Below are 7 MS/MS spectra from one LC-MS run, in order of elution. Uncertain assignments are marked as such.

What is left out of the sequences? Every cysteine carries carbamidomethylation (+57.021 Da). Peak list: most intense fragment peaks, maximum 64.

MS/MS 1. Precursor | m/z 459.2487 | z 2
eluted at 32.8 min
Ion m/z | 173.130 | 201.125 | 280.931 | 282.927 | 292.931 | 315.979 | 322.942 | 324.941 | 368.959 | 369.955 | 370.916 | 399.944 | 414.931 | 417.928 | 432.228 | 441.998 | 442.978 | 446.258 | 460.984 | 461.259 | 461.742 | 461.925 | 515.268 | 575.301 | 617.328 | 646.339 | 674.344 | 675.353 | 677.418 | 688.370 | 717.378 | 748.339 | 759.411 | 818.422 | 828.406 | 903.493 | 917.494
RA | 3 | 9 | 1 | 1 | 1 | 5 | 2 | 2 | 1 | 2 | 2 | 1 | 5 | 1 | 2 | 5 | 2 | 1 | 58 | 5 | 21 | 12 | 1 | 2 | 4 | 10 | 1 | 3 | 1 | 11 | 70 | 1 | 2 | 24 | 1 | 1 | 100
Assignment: VTAAEGLEK
Confidence: 0.90
Annotation: y4 (446.26); y5 (575.30); y6 (646.34); y7 (717.38); y8 (818.42); b2 (201.13); a2 (173.13); precursor (917.49)

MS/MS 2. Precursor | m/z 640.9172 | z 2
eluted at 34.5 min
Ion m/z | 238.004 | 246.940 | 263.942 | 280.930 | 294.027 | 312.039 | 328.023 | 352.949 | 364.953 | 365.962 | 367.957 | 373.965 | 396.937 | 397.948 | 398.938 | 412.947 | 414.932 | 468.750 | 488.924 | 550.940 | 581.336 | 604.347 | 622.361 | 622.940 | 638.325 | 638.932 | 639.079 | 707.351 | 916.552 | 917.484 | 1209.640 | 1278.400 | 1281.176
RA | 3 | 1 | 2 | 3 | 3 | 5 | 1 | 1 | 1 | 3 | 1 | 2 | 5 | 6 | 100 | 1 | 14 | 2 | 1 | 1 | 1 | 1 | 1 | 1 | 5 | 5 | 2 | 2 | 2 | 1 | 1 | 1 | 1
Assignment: unidentified

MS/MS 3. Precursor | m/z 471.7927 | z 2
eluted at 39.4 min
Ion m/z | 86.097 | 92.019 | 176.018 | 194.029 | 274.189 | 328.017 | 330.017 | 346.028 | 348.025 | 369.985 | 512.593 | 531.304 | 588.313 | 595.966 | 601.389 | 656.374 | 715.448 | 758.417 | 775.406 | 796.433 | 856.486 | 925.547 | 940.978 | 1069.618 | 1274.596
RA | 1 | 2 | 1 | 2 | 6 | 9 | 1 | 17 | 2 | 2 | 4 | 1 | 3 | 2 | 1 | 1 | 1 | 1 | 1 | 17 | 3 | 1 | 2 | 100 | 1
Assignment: no peptide assigned

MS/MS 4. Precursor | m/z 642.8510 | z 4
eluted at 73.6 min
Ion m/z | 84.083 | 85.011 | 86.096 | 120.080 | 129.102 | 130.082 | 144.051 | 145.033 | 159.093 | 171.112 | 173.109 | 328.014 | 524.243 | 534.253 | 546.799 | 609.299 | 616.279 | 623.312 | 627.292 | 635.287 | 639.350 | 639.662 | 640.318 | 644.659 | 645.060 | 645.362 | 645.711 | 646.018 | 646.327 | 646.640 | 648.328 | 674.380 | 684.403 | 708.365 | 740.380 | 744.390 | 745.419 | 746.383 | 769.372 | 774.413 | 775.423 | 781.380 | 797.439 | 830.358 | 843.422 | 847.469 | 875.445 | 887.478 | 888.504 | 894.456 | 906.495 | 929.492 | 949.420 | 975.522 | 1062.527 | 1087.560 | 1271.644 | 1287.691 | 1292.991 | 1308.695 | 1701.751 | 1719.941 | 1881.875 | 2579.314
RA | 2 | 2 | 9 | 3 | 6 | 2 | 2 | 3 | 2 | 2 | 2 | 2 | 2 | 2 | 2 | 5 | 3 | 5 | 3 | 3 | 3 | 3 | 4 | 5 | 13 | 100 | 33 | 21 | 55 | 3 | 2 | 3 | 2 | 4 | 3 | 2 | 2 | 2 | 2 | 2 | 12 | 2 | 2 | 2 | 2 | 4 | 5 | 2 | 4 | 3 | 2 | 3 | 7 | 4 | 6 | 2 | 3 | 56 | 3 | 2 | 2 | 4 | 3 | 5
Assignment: INAAFGSITAYTAVKTLATKDAAAAK
Confidence: 0.35
Other contenders: anything else (prob. 0.65)
Annotation: y7 (674.38); y8 (775.42); y17^2 (847.47); b8 (774.41); y1-H2O (129.10); b15-NH3^2 (746.38); b18-H2O^2 (888.50); imm L/I (86.10); imm F (120.08)

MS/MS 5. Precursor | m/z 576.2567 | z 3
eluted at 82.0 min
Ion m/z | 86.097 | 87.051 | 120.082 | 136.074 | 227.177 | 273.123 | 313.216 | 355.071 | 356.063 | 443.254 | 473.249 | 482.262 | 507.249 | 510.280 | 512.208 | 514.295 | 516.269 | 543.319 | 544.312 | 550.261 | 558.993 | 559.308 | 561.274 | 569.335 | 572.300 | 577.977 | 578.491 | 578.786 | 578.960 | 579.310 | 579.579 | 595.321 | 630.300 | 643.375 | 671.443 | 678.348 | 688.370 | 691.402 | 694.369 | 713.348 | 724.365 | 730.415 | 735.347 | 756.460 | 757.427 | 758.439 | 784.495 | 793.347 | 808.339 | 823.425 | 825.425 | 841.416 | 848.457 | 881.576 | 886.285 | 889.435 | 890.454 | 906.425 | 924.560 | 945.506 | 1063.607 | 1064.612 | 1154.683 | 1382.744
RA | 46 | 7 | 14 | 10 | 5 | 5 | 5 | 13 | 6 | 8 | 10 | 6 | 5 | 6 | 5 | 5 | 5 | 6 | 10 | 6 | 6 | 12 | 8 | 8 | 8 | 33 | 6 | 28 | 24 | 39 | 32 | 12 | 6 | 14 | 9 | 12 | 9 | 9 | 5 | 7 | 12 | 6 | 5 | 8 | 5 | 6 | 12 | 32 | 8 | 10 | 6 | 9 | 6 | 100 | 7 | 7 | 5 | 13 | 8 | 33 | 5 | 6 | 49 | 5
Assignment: no reliable match

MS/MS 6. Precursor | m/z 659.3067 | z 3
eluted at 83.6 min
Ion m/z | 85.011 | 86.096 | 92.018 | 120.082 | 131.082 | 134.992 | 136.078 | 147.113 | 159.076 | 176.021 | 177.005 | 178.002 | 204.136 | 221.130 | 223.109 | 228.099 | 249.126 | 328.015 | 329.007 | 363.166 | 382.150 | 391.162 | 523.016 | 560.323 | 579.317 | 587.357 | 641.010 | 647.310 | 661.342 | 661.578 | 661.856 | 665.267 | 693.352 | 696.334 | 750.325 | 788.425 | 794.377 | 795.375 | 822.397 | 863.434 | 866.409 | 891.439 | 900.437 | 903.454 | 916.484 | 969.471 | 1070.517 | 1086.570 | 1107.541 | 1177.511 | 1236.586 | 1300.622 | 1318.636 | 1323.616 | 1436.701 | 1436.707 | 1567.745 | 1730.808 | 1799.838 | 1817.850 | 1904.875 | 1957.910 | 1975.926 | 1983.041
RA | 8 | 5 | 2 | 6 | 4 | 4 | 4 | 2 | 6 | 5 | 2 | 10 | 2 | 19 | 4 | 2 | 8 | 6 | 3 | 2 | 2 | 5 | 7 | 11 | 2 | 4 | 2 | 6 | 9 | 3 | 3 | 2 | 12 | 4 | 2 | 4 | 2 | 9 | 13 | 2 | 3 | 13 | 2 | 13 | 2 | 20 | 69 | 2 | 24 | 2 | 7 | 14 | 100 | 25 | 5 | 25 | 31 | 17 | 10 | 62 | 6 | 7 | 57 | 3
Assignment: ASSYMLSEGFDEVYHLK
Confidence: 0.99
Species: Pseudomonas fluorescens
Annotation: y1 (147.11); y4 (560.32); y6 (788.43); y7 (903.45); y9 (1107.54); y10 (1236.59); y11 (1323.62); y12 (1436.71); y13 (1567.75); y14 (1730.81); y15 (1817.85); y16 (1904.88); b2 (159.08); y15-H2O (1799.84); b3-H2O (228.10); b4-H2O (391.16); a2 (131.08); imm L/I (86.10); imm F (120.08); imm Y (136.08)

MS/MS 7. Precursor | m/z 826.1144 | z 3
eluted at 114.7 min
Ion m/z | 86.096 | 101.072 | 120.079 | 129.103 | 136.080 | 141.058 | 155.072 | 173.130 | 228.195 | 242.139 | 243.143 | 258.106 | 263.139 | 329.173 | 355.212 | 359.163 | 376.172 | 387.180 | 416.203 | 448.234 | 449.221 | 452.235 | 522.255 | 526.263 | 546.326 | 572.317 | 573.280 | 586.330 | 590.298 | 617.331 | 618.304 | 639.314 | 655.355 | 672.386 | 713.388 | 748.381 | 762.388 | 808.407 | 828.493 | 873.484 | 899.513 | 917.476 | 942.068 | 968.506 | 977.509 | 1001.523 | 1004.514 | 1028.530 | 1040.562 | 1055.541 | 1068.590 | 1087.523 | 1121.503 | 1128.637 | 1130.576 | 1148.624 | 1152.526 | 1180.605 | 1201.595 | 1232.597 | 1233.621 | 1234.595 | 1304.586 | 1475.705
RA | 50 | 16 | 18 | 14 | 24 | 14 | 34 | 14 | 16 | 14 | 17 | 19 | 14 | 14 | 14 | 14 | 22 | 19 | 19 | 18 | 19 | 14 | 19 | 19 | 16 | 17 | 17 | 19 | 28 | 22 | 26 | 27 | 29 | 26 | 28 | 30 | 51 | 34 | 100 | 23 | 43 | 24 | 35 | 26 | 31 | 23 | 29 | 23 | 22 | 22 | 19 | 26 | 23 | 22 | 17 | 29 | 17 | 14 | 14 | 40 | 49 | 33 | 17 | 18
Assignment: no peptide assigned

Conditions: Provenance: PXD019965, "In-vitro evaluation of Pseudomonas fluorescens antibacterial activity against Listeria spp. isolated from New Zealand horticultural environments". Biological source: Pseudomonas fluorescens. Recorded for this sample: material: cells; medium: BHI broth; time: 24 h growth; extract: whole-cell lysate, tryptic digest. The digest was prepared with trypsin. The measurements were made on TripleTOF 6600.